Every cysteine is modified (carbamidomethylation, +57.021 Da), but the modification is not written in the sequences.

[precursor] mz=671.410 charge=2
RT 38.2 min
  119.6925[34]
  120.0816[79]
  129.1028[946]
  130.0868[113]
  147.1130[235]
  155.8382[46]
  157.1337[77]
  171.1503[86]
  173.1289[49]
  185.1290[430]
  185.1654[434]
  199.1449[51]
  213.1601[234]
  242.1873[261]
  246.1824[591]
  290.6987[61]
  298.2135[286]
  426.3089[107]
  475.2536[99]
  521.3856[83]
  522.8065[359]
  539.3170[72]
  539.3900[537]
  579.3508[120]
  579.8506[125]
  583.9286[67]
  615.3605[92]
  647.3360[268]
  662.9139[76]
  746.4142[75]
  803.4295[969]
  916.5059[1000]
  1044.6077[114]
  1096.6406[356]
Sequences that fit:
* IALKLGVTANDVK | 0.99
Formula: C60H108N16O18
Residues whose order the peaks leave open: I1-A2, T8-A9, N10-D11
Ion assignments:
147.11: y1
246.18: y2
475.25: y4
647.34: y6
746.41: y7
803.43: y8
916.51: y9
1044.61: y10
522.81: y10++
579.35: y11++
185.13: b2
298.21: b3
426.31: b4
539.39: b5
1096.64: b11
129.10: y1-H2O
130.09: y1-NH3
521.39: b5-H2O
157.13: a2
242.19: int(LK)
579.85: y11++ M+1

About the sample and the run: Sample: Homo sapiens. MS/MS fragmentation: HCD.